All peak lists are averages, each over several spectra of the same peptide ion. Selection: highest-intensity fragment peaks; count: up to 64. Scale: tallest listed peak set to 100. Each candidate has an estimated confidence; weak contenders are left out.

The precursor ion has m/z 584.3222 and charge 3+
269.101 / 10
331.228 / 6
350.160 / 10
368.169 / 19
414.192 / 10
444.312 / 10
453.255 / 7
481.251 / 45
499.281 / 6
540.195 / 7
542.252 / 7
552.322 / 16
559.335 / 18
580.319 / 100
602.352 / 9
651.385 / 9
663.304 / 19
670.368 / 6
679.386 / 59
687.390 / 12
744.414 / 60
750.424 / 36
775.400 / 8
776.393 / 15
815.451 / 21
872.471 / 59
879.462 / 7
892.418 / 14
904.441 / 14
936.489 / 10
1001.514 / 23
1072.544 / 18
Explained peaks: 580.32 b5, 744.41 y7, 679.39 b6, 872.47 y9, 481.25 b4, 750.42 b7, 1001.51 y10, 815.45 y8, 368.17 b3, 1072.54 y11, 559.34 y5, 552.32 a5, 687.39 y6, 414.19 internal GQDL, 350.16 b3-H2O, 269.10 b2, 936.49 b9, 444.31 y4, 651.39 a6, 879.46 b8, 453.26 a4, 331.23 y3, 670.37 y6-NH3
Candidates:
* HMVIVVAEGAGQDLIAK, confident
Elemental formula: C77H131N21O23S | Share of listed intensity explained: 85% | Cleavages seen: 13 of 16

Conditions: Taxonomy: Zea mays. Dissociation method: CID.